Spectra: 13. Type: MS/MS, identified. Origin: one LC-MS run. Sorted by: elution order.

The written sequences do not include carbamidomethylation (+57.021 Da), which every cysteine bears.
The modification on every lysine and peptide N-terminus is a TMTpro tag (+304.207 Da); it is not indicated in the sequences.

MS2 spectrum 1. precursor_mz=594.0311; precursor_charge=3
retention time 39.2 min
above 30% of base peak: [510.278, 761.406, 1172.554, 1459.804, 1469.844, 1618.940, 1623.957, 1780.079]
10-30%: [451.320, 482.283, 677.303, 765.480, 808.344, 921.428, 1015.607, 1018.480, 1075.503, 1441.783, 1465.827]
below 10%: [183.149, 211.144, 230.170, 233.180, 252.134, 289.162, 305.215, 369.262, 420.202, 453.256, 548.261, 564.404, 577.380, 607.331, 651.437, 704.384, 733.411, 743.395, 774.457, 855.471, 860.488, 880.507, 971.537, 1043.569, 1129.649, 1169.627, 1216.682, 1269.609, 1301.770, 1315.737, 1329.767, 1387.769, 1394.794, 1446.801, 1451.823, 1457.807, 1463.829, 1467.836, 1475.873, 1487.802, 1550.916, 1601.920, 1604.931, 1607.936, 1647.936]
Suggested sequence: KYDNSLK
ID confidence: fairly confident
Modifications: only the fixed ones; Bond coverage: 6 of 6
Ion assignments: y1 (451.320), y2 (564.404), y3 (651.437), y4 (765.480), y5 (880.507), y6 (1043.569), b1++ (369.262), b3 (1015.607), b4 (1129.649), b5 (1216.682), b6 (1329.767), a6 (1301.770), precursor (1780.079), cleaved tag (305.215)

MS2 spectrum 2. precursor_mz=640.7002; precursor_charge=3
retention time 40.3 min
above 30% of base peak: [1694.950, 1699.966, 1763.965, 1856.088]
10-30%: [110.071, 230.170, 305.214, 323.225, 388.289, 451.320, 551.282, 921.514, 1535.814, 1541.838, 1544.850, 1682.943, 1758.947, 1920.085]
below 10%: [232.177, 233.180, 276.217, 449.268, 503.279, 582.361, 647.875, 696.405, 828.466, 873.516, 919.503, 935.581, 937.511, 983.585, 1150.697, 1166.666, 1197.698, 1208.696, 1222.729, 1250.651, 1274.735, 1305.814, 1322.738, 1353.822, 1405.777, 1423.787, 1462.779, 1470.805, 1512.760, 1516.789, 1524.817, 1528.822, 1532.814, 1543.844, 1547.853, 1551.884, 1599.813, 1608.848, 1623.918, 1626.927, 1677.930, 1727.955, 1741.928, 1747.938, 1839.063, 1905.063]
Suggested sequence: MDKPQNM[Oxidation]K
ID confidence: fairly confident
Modifications: oxidation on M7; Bond coverage: 5 of 7
Ion assignments: y1 (451.320), y5 (937.511), b2 (551.282), b3 (983.585), b5 (1208.696), b6 (1322.738), y5-CH4SO (873.516), y6-CH4SO (1305.814), b7-CH4SO (1405.777), precursor (1920.085), cleaved tag (305.214)

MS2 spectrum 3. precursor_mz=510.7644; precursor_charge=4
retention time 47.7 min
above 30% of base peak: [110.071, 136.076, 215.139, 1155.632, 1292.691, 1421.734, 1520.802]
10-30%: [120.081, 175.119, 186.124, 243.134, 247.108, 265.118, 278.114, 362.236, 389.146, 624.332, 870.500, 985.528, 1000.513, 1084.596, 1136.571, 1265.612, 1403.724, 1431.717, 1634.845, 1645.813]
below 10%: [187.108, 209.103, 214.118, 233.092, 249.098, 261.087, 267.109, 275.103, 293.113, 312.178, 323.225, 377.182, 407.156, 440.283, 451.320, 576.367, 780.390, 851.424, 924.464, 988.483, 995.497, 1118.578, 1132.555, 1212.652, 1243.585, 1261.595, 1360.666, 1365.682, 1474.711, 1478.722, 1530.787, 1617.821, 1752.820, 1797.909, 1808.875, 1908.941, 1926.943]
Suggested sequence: IEYNVEHAVDYVER
ID confidence: fairly confident
Modifications: only the fixed ones; Bond coverage: 4 of 13
Ion assignments: y1 (175.119), y6 (780.390), y7 (851.424), y8 (988.483), b13-H2O++ (924.464), H immonium (110.071), Y immonium (136.076)

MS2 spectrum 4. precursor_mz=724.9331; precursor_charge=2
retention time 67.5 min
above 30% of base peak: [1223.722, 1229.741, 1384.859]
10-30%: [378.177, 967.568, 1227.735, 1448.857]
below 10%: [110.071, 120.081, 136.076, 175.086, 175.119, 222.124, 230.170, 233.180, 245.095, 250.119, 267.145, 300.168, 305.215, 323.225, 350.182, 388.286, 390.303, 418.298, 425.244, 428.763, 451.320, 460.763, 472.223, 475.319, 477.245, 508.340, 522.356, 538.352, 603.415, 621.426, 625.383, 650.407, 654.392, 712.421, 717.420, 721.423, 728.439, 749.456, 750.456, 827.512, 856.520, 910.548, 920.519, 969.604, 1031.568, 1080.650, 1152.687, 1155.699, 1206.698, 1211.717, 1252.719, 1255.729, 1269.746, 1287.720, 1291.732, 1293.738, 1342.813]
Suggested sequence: LGM[Oxidation]VQAIVAAR
ID confidence: fairly confident
Modifications: oxidation on M3; Bond coverage: 6 of 10
Ion assignments: y1 (175.119), y7 (728.439), y8 (827.512), y10 (1031.568), b1 (418.298), b2 (475.319), b4 (721.423), b6 (920.519), y3-NH3 (300.168), y9-CH4SO (910.548), y10-CH4SO (967.568), b6-CH4SO (856.520), b7-CH4SO (969.604), a1 (390.303), precursor (1448.857), cleaved tag (305.215)

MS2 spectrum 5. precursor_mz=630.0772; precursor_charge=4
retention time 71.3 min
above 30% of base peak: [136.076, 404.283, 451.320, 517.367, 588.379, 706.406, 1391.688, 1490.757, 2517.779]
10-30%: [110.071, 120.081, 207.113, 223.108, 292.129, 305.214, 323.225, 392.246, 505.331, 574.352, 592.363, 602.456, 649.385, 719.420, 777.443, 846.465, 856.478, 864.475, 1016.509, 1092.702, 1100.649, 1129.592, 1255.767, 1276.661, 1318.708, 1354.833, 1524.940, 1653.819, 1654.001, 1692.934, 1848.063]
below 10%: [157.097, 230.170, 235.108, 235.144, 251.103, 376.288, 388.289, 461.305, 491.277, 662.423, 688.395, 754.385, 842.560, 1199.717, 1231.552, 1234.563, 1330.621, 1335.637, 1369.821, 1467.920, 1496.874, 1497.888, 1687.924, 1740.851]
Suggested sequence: SLSGGASYVDFLCHMHK
ID confidence: confident
Modifications: only the fixed ones; Bond coverage: 16 of 16
Ion assignments: y1 (451.320), y2 (588.379), y3 (719.420), y4 (856.478), y5 (1016.509), y6 (1129.592), y7 (1276.661), y8 (1391.688), y9 (1490.757), y10 (1653.819), y11 (1740.851), b1 (392.246), b2 (505.331), b3 (592.363), b4 (649.385), b5 (706.406), b6 (777.443), b7 (864.475), b3-H2O (574.352), b5-H2O (688.395), b7-H2O (846.465), int SY-CO (223.108), int SY (251.103), H immonium (110.071), F immonium (120.081), Y immonium (136.076), cleaved tag (305.214)

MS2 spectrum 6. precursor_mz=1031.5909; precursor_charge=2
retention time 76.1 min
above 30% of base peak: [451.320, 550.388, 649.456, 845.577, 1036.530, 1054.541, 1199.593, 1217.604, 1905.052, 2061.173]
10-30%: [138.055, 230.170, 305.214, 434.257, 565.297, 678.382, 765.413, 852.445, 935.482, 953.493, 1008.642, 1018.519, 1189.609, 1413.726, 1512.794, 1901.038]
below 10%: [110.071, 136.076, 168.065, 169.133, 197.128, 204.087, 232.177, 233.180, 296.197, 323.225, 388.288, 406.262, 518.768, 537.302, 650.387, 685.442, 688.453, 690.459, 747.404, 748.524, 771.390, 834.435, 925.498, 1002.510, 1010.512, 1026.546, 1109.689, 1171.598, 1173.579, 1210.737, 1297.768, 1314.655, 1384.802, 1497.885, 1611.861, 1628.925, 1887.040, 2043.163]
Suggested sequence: EMLSSTTYPVVVK
ID confidence: confident
Modifications: only the fixed ones; Bond coverage: 12 of 12
Ion assignments: y1 (451.320), y2 (550.388), y3 (649.456), y4 (748.524), y5 (845.577), y6 (1008.642), y7 (1109.689), y8 (1210.737), y9 (1297.768), y10 (1384.802), y11 (1497.885), y12 (1628.925), b1 (434.257), b2 (565.297), b3 (678.382), b4 (765.413), b5 (852.445), b6 (953.493), b7 (1054.541), b8 (1217.604), b9 (1314.655), b10 (1413.726), b11 (1512.794), b12 (1611.861), b4-H2O (747.404), b5-H2O (834.435), b6-H2O (935.482), b7-H2O (1036.530), b8-H2O (1199.593), a1 (406.262), a2 (537.302), a3 (650.387), a6 (925.498), a7 (1026.546), a8 (1189.609), int PV-CO (169.133), int PV (197.128), int PVV (296.197), Y immonium (136.076), cleaved tag (305.214)

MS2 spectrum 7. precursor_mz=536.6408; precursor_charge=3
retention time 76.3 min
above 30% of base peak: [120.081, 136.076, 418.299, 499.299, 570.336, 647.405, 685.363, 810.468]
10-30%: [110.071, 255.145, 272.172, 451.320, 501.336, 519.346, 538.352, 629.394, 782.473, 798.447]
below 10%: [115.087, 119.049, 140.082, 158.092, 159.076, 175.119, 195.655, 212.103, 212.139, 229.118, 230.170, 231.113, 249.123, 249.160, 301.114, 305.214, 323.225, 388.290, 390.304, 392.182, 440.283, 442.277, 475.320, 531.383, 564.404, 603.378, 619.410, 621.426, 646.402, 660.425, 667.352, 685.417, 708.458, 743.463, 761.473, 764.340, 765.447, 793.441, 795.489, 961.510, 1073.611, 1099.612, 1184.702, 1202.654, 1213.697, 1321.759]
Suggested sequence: ITQYLDAGGIPR
ID confidence: confident
Modifications: only the fixed ones; Bond coverage: 10 of 11
Ion assignments: y1 (175.119), y2 (272.172), y4 (442.277), y5 (499.299), y6 (570.336), y7 (685.363), y8 (798.447), y9 (961.510), b1 (418.299), b2 (519.346), b3 (647.405), b4 (810.468), y1-NH3 (158.092), y2-NH3 (255.145), y7-H2O (667.352), b2-H2O (501.336), b3-H2O (629.394), b4-NH3 (793.441), a1 (390.304), a3 (619.410), a4 (782.473), int LD (229.118), int DAGG (301.114), int YLD (392.182), Y immonium (136.076), cleaved tag (305.214)

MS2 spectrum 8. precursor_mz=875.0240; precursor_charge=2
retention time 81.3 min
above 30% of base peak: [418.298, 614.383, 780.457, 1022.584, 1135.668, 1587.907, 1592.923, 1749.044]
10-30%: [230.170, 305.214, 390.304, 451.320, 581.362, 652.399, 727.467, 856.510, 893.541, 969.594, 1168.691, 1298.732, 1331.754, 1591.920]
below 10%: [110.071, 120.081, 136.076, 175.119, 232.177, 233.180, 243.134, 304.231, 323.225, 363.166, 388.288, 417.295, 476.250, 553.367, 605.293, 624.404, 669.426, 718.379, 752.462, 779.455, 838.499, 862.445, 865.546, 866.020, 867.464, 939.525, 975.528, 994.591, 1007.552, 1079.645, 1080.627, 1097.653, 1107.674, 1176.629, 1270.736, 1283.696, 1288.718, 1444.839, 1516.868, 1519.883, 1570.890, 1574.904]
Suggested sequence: LYAQLEIYK
ID confidence: confident
Modifications: only the fixed ones; Bond coverage: 8 of 8
Ion assignments: y1 (451.320), y2 (614.383), y3 (727.467), y4 (856.510), y5 (969.594), y6 (1097.653), y7 (1168.691), y8 (1331.754), b1 (418.298), b2 (581.362), b3 (652.399), b4 (780.457), b5 (893.541), b6 (1022.584), b7 (1135.668), b8 (1298.732), y4-H2O (838.499), y6-H2O (1079.645), y6-NH3 (1080.627), a1 (390.304), a2 (553.367), a3 (624.404), a4 (752.462), a5 (865.546), a6 (994.591), a7 (1107.674), a8 (1270.736), precursor-H2O++ (866.020), precursor (1749.044), int LE (243.134), int YAQ (363.166), int YAQL (476.250), Y immonium (136.076), cleaved tag (305.214)

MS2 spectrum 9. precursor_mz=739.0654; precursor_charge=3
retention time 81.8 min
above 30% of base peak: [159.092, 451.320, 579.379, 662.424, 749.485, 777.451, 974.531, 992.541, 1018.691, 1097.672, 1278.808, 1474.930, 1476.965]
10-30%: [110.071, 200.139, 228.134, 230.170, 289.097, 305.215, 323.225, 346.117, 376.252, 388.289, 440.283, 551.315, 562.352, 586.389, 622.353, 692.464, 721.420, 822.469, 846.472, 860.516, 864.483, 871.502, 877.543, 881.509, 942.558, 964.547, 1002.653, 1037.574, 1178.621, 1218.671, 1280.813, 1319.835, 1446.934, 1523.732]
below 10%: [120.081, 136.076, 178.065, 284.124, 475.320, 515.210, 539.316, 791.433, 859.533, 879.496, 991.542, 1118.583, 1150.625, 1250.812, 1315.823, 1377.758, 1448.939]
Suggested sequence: MILDSQWCQGLQK
ID confidence: confident
Modifications: only the fixed ones; Bond coverage: 10 of 12
Ion assignments: y1 (451.320), y2 (579.379), y3 (692.464), y4 (749.485), y5 (877.543), y6 (1037.574), b3 (662.424), b4 (777.451), b5 (864.483), b6 (992.541), b7 (1178.621), b10 (1523.732), y2-NH3 (562.352), y5-NH3 (860.516), b5-H2O (846.472), b6-H2O (974.531), a6 (964.547), a7 (1150.625), int CQ (289.097), int CQG (346.117), W immonium (159.092), cleaved tag (305.215)

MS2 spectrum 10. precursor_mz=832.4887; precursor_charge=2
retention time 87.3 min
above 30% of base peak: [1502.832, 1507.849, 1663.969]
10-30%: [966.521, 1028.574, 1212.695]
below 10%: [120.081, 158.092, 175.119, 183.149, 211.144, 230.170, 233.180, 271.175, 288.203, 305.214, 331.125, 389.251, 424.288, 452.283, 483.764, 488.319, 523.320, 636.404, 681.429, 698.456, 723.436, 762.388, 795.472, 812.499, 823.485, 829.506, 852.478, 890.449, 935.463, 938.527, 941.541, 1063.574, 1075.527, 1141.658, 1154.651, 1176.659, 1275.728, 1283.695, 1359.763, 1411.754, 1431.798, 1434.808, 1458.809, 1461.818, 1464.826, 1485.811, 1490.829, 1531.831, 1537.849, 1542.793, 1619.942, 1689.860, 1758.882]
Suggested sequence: FAISENPLVTLR
ID confidence: confident
Modifications: only the fixed ones; Bond coverage: 11 of 11
Ion assignments: y1 (175.119), y2 (288.203), y3 (389.251), y4 (488.319), y6 (698.456), y7 (812.499), y8 (941.541), y9 (1028.574), y10 (1141.658), y11 (1212.695), b1 (452.283), b2 (523.320), b3 (636.404), b4 (723.436), b5 (852.478), b6 (966.521), b7 (1063.574), b8 (1176.659), b9 (1275.728), y1-NH3 (158.092), y2-NH3 (271.175), y6-NH3 (681.429), y7-NH3 (795.472), a1 (424.288), a6 (938.527), precursor-H2O++ (823.485), precursor (1663.969), int SEN (331.125), F immonium (120.081), cleaved tag (305.214)

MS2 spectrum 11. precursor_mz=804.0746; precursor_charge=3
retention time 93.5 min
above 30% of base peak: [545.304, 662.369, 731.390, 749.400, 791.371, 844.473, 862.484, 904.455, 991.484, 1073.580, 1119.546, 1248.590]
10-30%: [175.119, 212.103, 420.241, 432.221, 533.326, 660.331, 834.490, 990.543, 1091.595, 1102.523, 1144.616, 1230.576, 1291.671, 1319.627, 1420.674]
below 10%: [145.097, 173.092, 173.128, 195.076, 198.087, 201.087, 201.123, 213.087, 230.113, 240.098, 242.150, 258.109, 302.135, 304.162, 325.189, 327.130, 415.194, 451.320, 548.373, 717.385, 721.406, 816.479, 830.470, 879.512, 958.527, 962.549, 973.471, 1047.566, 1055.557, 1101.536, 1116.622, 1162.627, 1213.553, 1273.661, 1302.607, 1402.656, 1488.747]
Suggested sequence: DLESLQTAEQSLMDLQER
ID confidence: confident
Modifications: only the fixed ones; Bond coverage: 17 of 17
Ion assignments: y1 (175.119), y2 (304.162), y3 (432.221), y4 (545.304), y5 (660.331), y6 (791.371), y7 (904.455), y8 (991.484), y9 (1119.546), y10 (1248.590), y11 (1319.627), y12 (1420.674), b1 (420.241), b2 (533.326), b3 (662.369), b4 (749.400), b5 (862.484), b6 (990.543), b7 (1091.595), b8 (1162.627), b9 (1291.671), y3-NH3 (415.194), y8-H2O (973.471), y9-H2O (1101.536), y9-NH3 (1102.523), y10-H2O (1230.576), y11-NH3 (1302.607), y12-H2O (1402.656), b4-H2O (731.390), b5-H2O (844.473), b7-H2O (1073.580), b8-H2O (1144.616), b9-H2O (1273.661), b11-H2O (1488.747), a4 (721.406), a5 (834.490), a6 (962.549), int TA-CO (145.097), int TA (173.092), int SL-CO (173.128), int AE (201.087), int SL (201.123), int QT-H2O (212.103), int QT (230.113), int EQ-H2O (240.098), int LQ (242.150), int EQ (258.109), int TAE (302.135)

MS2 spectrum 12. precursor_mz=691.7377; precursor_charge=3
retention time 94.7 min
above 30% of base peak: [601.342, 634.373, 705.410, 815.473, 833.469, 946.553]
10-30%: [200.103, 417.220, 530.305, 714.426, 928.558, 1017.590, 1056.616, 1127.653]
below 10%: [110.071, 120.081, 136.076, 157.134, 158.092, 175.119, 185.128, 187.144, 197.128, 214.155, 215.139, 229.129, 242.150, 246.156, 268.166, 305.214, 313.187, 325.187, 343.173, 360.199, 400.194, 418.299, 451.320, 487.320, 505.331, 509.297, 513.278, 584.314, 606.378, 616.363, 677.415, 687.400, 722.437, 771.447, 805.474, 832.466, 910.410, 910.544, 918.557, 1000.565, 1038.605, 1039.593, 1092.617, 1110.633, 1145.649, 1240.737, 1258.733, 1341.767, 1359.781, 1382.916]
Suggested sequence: LSEAQLAQLTLALGNAR
ID confidence: confident
Modifications: only the fixed ones; Bond coverage: 16 of 16
Ion assignments: y1 (175.119), y2 (246.156), y3 (360.199), y4 (417.220), y5 (530.305), y6 (601.342), y7 (714.426), y8 (815.473), y9 (928.558), y10 (1056.616), y11 (1127.653), y12 (1240.737), b1 (418.299), b2 (505.331), b3 (634.373), b4 (705.410), b5 (833.469), b6 (946.553), b7 (1017.590), b8 (1145.649), b9 (1258.733), b10 (1359.781), y1-NH3 (158.092), y2-NH3 (229.129), y3-NH3 (343.173), y4-NH3 (400.194), y5-NH3 (513.278), y6-NH3 (584.314), y9-H2O (910.544), y10-H2O (1038.605), y10-NH3 (1039.593), y11-NH3 (1110.633), b2-H2O (487.320), b3-H2O (616.363), b4-H2O (687.400), b7-NH3 (1000.565), b10-H2O (1341.767), a3 (606.378), a4 (677.415), a5 (805.474), a6 (918.557), int LA-CO (157.134), int LA (185.128), int LT-CO (187.144), int LT-H2O (197.128), int AQ (200.103), int QL-CO (214.155), int LT (215.139), int QL (242.150), int AQL (313.187), cleaved tag (305.214)

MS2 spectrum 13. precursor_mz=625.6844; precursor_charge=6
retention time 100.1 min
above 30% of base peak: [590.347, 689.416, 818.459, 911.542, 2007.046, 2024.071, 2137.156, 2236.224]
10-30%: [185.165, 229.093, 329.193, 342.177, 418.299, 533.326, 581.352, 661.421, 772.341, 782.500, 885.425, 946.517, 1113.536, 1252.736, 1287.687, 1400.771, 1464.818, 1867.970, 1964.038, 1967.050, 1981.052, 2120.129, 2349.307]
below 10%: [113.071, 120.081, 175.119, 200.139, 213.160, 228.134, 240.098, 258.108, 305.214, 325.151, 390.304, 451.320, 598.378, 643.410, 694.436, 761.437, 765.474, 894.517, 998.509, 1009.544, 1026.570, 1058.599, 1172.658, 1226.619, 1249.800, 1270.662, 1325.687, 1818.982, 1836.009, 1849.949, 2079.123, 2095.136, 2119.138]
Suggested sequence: IDGVEQLNNILVIGMTNRPDLIDEALLRPGR
ID confidence: confident
Modifications: only the fixed ones; Bond coverage: 21 of 30
Ion assignments: y1 (175.119), y3 (329.193), y5 (598.378), y7 (782.500), y8 (911.542), y9 (1026.570), y11 (1252.736), y13 (1464.818), y16 (1836.009), y17 (1967.050), y18 (2024.071), y19 (2137.156), y20 (2236.224), y21 (2349.307), b1 (418.299), b2 (533.326), b3 (590.347), b4 (689.416), b5 (818.459), b6 (946.517), b9 (1287.687), b10 (1400.771), y5-NH3 (581.352), y6-NH3 (694.436), y7-NH3 (765.474), y8-NH3 (894.517), y9-NH3 (1009.544), y16-NH3 (1818.982), y18-NH3 (2007.046), y19-H2O (2119.138), y19-NH3 (2120.129), b9-NH3 (1270.662), a1 (390.304), a4 (661.421), int LV-CO (185.165), int LN-CO (200.139), int LV (213.160), int LN (228.134), int NN (229.093), int EQ-H2O (240.098), int EQ (258.108), int LNN (342.177), cleaved tag (305.214)

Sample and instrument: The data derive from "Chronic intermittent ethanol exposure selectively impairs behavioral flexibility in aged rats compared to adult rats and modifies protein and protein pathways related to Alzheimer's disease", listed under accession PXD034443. The origin of the sample is Rattus norvegicus. Experimental condition: material: hippocampus; time: young adult (8 weeks old at start); tmt mix: ethanol gavage and water gavage rats; fraction: 13. The sample was digested using trypsin. The peptides were measured on Q Exactive HF.